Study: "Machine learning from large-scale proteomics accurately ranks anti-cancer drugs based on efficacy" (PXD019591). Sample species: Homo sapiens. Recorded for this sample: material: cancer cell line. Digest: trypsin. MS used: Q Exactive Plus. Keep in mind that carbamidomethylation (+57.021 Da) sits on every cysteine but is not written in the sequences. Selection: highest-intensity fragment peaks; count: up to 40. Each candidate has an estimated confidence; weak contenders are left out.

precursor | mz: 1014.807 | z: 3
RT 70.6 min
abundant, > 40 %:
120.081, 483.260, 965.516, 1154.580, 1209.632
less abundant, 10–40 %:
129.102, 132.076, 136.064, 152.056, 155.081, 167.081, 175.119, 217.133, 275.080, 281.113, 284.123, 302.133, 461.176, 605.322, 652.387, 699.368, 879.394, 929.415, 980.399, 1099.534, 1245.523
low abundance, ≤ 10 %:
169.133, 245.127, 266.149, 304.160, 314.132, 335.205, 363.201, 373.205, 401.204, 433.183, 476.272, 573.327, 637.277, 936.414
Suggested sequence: NCPS[+79.9663]PVPPLYLDDDGLPFPTDVIQHR
ID confidence: uncertain, 60%
Fragment assignments: 1154.58 -> y20++; 1209.63 -> y10; 965.52 -> y8; 120.08 -> F immonium; 483.26 -> y8++; 605.32 -> y10++; 275.08 -> b2; 652.39 -> y5; 217.13 -> internal PF-CO; 175.12 -> y1; 461.18 -> internal PS[+79.9663]PV; 699.37 -> internal PPLYLD; 637.28 -> b6-H3PO4; 245.13 -> internal PF; 314.13 -> internal PTD